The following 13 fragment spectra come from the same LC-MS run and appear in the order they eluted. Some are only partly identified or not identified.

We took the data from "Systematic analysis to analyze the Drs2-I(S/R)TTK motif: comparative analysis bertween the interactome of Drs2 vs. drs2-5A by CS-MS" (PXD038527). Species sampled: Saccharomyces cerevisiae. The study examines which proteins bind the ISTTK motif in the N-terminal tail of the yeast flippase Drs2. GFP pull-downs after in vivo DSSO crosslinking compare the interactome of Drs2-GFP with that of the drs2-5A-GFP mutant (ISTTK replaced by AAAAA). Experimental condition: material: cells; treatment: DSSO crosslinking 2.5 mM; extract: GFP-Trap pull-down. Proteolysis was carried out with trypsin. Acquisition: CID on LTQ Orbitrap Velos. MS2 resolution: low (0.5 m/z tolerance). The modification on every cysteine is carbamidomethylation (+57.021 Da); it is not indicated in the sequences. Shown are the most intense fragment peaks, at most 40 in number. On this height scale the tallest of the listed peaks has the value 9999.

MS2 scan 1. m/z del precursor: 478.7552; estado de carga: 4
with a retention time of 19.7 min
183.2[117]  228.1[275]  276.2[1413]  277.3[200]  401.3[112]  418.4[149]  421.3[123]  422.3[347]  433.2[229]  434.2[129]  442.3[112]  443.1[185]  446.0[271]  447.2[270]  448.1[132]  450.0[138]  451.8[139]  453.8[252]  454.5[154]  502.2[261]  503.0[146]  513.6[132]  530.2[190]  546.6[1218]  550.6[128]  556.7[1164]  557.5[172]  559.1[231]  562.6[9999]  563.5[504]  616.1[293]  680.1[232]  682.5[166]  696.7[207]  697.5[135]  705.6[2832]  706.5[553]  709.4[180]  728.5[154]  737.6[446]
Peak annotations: 228.1: b2 | 276.2: y2 | 422.3: b4-NH3 | 453.8: y12(3+) | 502.2: y9(2+) | 546.6: b15(3+) | 556.7: y15-H2O(3+) or y15-NH3(3+) | 562.6: y15(3+) | 616.1: y11(2+) | 680.1: y12(2+) | 737.6: y13(2+)
Assignment: VKPNN[Deamidated]KNISSNRPADTR (confidence 0.40); else VKPNNKN[Deamidated]ISSNRPADTR (confidence 0.30); else VKPNNKNISSN[Deamidated]RPADTR (confidence 0.15); else VKPN[Deamidated]NKNISSNRPADTR (confidence 0.10)

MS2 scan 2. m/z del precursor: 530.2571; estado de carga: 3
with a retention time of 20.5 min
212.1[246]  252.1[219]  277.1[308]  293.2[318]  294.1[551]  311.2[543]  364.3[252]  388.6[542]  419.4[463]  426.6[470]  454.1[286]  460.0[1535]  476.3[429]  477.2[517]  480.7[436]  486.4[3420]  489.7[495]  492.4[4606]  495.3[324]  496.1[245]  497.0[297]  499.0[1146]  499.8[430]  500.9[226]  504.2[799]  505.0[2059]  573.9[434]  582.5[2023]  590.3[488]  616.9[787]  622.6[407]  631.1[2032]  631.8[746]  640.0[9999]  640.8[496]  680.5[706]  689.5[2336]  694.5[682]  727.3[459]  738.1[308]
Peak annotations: 212.1: b2 | 293.2: b3-H2O | 294.1: b3-NH3 | 311.2: b3 | 460.0: y12(3+) | 476.3: y4 | 486.4: y13-H2O(3+) | 492.4: y13(3+) | 582.5: y10(2+) | 590.3: y5 | 631.1: y11-H2O(2+) or y11-NH3(2+) | 640.0: y11(2+) | 689.5: y12(2+) | 727.3: y6 | 738.1: y13(2+)
Assignment: NPVN[Deamidated]GNHQHNSLTR (confidence 0.85); else NPVNGN[Deamidated]HQHNSLTR (confidence 0.05)

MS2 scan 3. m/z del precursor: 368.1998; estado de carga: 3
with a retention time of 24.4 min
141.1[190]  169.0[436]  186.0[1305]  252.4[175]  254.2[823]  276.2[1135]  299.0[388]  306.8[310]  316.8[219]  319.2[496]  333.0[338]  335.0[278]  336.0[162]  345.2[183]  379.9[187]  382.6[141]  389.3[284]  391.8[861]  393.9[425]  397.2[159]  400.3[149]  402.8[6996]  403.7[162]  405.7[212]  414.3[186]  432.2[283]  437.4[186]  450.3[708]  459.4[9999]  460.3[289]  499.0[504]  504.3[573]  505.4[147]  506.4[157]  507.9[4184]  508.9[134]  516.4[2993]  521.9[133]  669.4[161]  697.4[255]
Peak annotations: 169.0: b2-NH3 | 186.0: b2 | 276.2: y2 | 299.0: b3 | 316.8: y5(2+) | 389.3: y3 | 402.8: y7(2+) | 450.3: y8-H2O(2+) | 459.4: y8(2+) | 504.3: y4 | 505.4: y4 13C | 516.4: y9(2+) | 697.4: b7-NH3
Assignment: ANIN[Deamidated]GKDITR (confidence 0.99)

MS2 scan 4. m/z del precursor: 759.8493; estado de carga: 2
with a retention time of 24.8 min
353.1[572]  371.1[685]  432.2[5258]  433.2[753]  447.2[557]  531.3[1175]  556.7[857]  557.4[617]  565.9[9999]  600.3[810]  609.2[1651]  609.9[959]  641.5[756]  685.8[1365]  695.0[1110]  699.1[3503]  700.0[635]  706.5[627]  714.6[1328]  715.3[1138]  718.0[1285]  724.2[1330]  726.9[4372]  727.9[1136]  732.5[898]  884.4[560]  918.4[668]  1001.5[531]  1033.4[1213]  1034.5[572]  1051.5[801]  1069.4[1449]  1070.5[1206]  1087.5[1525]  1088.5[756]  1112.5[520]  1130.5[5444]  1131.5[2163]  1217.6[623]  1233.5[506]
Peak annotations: 371.1: b4-H2O | 432.2: y4 | 433.2: y4 13C | 531.3: y5 | 565.9: y11(2+) | 600.3: y12-H2O(2+) | 609.2: y12(2+) | 918.4: y9 | 1033.4: y10 | 1034.5: y10 13C | 1069.4: b11-H2O | 1070.5: b11-H2O 13C | 1087.5: b11 | 1088.5: b11 13C | 1112.5: y11-H2O | 1130.5: y11 | 1131.5: y11 13C | 1217.6: y12
Assignment: EATSPN[Deamidated]GTNDVPSTK (confidence 0.95)

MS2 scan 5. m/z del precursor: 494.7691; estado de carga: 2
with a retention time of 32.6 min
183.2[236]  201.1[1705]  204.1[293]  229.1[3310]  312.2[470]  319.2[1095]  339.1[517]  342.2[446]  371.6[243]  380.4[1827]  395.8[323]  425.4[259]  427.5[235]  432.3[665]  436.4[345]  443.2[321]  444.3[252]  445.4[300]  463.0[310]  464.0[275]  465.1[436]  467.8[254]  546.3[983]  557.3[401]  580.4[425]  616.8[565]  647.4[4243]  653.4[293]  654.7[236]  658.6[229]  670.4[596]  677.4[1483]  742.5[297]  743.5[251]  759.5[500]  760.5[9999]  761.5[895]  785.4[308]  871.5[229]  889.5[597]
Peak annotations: 201.1: a2 | 204.1: y2 | 229.1: b2 | 319.2: y3 | 342.2: b3 | 425.4: b4-H2O | 432.3: y4 | 443.2: b4 | 445.4: y8(2+) | 546.3: y5 | 557.3: b5 | 647.4: y6 | 653.4: b6-NH3 | 670.4: b6 | 742.5: y7-H2O | 760.5: y7 | 761.5: y7 13C | 785.4: b7 | 871.5: y8-H2O | 889.5: y8
Assignment: VEITNIN[Deamidated]GK (confidence 0.99)

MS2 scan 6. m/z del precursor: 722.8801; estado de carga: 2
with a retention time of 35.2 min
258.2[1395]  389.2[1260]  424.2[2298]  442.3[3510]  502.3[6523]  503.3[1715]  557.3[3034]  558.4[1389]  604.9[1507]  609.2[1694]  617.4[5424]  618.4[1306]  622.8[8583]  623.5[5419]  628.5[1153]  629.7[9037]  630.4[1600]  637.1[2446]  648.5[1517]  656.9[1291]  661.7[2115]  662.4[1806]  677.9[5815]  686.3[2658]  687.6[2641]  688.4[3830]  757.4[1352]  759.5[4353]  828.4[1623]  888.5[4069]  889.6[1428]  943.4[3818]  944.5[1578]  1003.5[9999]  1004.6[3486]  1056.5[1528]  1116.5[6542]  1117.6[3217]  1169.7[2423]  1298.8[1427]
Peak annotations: 258.2: y2-H2O | 389.2: y3 | 424.2: b4-H2O | 442.3: b4 | 502.3: y4 | 503.3: y4 13C | 557.3: b5 | 558.4: b5 13C | 617.4: y5 | 618.4: y5 13C | 622.8: y11(2+) | 686.3: b6 | 688.4: y6 | 757.4: b7 | 759.5: y7 | 828.4: b8 | 888.5: y8 | 889.6: y8 13C | 943.4: b9 | 944.5: b9 13C | 1003.5: y9 | 1004.6: y9 13C | 1056.5: b10 | 1116.5: y10 | 1117.6: y10 13C | 1169.7: b11 | 1298.8: b12
Assignment: AEKLDEAAN[Deamidated]LIEK (confidence 0.99)

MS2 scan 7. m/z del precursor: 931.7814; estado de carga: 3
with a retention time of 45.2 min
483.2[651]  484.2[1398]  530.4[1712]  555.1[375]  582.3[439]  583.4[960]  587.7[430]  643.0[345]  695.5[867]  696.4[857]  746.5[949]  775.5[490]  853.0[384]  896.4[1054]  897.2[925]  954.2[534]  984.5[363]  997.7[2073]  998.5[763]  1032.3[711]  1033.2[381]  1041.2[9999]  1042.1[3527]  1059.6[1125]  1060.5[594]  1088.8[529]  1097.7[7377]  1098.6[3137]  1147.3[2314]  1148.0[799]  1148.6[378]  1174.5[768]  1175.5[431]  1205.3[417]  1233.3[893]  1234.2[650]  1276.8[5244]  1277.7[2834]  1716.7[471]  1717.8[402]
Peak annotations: 483.2: b5-H2O | 484.2: b5-NH3 | 530.4: y9(2+) or y4-NH3 | 582.3: b6-H2O | 583.4: b6-NH3 | 587.7: y10(2+) | 643.0: b13-H2O(2+) | 695.5: b7-H2O | 746.5: y13(2+) | 775.5: y6 | 853.0: y15(2+) | 896.4: b18(2+) or y16(2+) | 954.2: y17(2+) | 997.7: y18(2+) | 1041.2: y19(2+) | 1059.6: y9 | 1060.5: y9 13C | 1097.7: y20(2+) | 1147.3: y21(2+) | 1174.5: y10 | 1175.5: y10 13C | 1233.3: y23(2+) | 1276.8: y24(2+) | 1716.7: b17-H2O
Assignment: QISGDVISSDSNVTSEN[Deamidated]GNINNMIKR (confidence 0.85); else QISGDVISSDSNVTSENGN[Deamidated]INNMIKR (confidence 0.05)

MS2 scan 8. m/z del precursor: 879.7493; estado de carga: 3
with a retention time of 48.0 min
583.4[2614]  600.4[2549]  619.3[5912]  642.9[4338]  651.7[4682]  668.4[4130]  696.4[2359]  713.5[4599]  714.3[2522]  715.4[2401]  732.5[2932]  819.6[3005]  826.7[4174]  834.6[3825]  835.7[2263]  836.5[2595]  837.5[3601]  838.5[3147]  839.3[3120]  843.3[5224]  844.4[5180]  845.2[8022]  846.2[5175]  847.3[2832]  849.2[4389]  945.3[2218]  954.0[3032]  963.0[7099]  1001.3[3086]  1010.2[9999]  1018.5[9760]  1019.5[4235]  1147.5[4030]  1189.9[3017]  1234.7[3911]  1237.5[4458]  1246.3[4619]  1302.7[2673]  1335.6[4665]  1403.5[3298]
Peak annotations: 583.4: b6-NH3 | 600.4: b6 | 619.3: y5 | 642.9: b13-H2O(2+) | 651.7: b13(2+) | 668.4: y12(2+) | 696.4: b7-NH3 | 713.5: b7 | 714.3: b7 13C | 732.5: y6 | 963.0: y18(2+) | 1010.2: b20(2+) | 1018.5: y9 | 1147.5: y10 | 1189.9: b23(2+) | 1234.7: y11 | 1246.3: b24(2+) | 1302.7: b13 | 1335.6: y12
Assignment: QISGDVISSDSNVTSEN[Deamidated]GNINNMIK (confidence 0.75); else QISGDVISSDSNVTSENGN[Deamidated]INNMIK (confidence 0.10)

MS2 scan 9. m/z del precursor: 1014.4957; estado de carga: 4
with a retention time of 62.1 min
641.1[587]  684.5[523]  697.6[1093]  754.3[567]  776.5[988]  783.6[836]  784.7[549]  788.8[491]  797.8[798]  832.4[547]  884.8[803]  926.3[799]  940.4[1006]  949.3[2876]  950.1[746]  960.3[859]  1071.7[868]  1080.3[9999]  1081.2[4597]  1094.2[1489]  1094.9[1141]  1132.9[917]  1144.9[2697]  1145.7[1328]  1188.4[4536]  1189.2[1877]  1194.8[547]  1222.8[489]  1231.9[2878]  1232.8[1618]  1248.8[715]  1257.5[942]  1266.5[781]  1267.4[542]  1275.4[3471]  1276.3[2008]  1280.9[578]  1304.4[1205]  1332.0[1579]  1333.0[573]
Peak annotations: 641.1: b12(2+) | 697.6: b13(2+) | 754.3: b14(2+) | 776.5: y7 | 783.6: b7 | 784.7: b7 13C | 797.8: b15(2+) | 884.8: b17(2+) | 940.4: b18-H2O(2+) | 949.3: b18(2+) | 1080.3: y19(2+) | 1144.9: y20(2+) | 1188.4: y21(2+) | 1222.8: y22-H2O(2+) | 1231.9: y22(2+) | 1275.4: y23(2+) | 1280.9: b12 | 1332.0: y24(2+)
Assignment: VKSEEPIPADTIILSSSEPEGLCYIETANLDGETNLK with a sodium ion in place of a proton (+21.982 Da) (unlocalised) (confidence 0.40)

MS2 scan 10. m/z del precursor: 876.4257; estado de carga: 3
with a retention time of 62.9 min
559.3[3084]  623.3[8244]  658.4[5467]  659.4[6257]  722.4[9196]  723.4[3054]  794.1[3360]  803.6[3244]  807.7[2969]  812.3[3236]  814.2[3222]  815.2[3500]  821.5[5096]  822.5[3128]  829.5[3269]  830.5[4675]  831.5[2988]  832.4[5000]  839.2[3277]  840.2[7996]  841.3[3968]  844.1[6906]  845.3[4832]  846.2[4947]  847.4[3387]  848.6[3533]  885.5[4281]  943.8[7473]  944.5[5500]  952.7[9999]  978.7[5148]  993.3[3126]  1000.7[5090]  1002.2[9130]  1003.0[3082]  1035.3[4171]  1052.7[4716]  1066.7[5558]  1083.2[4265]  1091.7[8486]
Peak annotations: 623.3: y5 | 722.4: y6 | 723.4: y6 13C | 885.5: y7 | 952.7: b17(2+) | 978.7: y16(2+) | 1002.2: b18(2+) | 1035.3: y17(2+) | 1066.7: b19(2+) | 1091.7: y18(2+)
Assignment: GADTVILERLDDEANQYVEATM[Oxidation]R as its M+2 isotope (confidence 0.65)

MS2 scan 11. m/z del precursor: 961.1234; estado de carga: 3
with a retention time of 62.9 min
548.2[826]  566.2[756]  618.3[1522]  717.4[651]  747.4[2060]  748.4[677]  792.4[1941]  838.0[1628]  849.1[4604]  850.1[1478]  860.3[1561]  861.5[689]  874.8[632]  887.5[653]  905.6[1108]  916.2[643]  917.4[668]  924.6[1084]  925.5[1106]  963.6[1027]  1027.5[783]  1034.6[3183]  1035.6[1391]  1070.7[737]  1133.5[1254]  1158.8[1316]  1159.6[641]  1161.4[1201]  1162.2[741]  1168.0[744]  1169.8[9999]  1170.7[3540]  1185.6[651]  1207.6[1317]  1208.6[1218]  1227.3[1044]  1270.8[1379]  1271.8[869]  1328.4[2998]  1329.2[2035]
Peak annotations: 618.3: y5 | 747.4: y6 | 748.4: y6 13C | 838.0: y15(2+) | 874.8: b16(2+) | 924.6: b17(2+) | 925.5: b9-H2O | 1034.6: y9 | 1035.6: y9 13C | 1070.7: y19(2+) | 1133.5: y10 | 1169.8: y21(2+) | 1207.6: b11 | 1208.6: b11 13C | 1227.3: y22(2+) | 1270.8: y23(2+) | 1328.4: y24(2+)
Assignment: ILDSDPTSNEIPLESDVSSLESLENR with a sodium ion in place of a proton (+21.982 Da) (unlocalised) (confidence 0.40)

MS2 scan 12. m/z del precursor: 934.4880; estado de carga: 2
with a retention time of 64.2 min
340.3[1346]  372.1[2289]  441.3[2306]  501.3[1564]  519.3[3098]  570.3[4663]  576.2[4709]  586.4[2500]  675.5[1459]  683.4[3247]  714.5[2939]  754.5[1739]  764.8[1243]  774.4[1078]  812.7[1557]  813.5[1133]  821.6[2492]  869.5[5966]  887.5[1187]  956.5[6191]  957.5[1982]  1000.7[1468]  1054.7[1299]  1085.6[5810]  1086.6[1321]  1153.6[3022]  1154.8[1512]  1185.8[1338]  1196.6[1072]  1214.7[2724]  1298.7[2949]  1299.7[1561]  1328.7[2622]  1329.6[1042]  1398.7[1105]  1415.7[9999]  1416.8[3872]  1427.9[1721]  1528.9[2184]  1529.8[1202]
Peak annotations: 340.3: b3 | 441.3: y3 | 570.3: y4 | 683.4: y5 | 754.5: y6 | 821.6: y14(2+) | 869.5: y7 | 956.5: y8 | 957.5: y8 13C | 1085.6: y9 | 1086.6: y9 13C | 1185.8: b11 | 1196.6: y10-H2O | 1214.7: y10 | 1298.7: b12 | 1299.7: b12 13C | 1328.7: y11 | 1329.6: y11 13C | 1398.7: y12-NH3 | 1415.7: y12 | 1416.8: y12 13C | 1427.9: b13 | 1528.9: y13 | 1529.8: y13 13C
Assignment: ILLISNEESN[Deamidated]AIEFFK (confidence 0.98)

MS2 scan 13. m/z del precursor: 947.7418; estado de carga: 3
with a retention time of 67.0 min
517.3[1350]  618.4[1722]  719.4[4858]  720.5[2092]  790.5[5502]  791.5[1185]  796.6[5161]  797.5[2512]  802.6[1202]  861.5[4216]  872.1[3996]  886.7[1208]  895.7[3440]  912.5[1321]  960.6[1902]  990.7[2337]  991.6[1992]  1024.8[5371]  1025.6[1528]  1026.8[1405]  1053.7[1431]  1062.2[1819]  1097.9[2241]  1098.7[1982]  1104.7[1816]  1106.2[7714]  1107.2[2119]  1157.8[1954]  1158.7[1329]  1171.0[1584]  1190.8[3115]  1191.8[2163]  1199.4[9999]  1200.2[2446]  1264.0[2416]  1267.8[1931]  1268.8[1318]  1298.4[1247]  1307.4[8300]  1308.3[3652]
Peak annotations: nothing assigned
Assignment: unknown